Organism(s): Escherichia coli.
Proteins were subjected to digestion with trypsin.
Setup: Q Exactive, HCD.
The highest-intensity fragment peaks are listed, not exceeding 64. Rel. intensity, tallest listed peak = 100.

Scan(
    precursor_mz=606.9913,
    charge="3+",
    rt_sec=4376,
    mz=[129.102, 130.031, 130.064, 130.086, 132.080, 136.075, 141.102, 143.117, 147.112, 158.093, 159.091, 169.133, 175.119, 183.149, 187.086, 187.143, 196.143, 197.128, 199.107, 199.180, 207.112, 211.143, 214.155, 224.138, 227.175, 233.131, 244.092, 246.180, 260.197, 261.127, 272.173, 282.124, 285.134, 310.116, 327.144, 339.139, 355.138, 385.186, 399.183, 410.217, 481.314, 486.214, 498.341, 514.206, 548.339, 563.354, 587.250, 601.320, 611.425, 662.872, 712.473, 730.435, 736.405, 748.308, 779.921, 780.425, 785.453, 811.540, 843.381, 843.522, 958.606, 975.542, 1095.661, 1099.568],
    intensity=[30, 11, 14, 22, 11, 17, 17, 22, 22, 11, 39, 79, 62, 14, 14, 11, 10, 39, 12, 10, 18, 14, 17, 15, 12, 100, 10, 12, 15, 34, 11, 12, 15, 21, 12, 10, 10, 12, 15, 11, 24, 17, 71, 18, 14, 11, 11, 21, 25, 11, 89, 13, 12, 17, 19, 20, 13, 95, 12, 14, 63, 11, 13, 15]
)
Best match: M(ox)LSFGGDHFVTLPLLR (0.99)
Elemental formula: C84H131N21O22S
Theoretical neutral mass: 1817.9498 Da
Error: +1.2 ppm
Bond coverage: 10 of 15
Protein match: Agmatinase (speB, P60652)
Protein positions: 119-134
Organism: Escherichia coli
Annotation: y1-NH3 158.09; y1 175.12; internal LP-CO 183.15; b2-CH4SO 197.13; internal LL-CO 199.18; internal LP 211.14; internal LL 227.18; a2 233.13; b2 261.13; internal HF 285.13; internal GDH 310.12; y4-NH3 481.31; y4 498.34; y9++ 548.34; p-NH3+++ 601.32; y5 611.43; y12++ 662.87; y6 712.47; y13++ 736.41; y14++ 779.92; y14++ 13C 780.43; y7 811.54; y8 958.61; y9 1095.66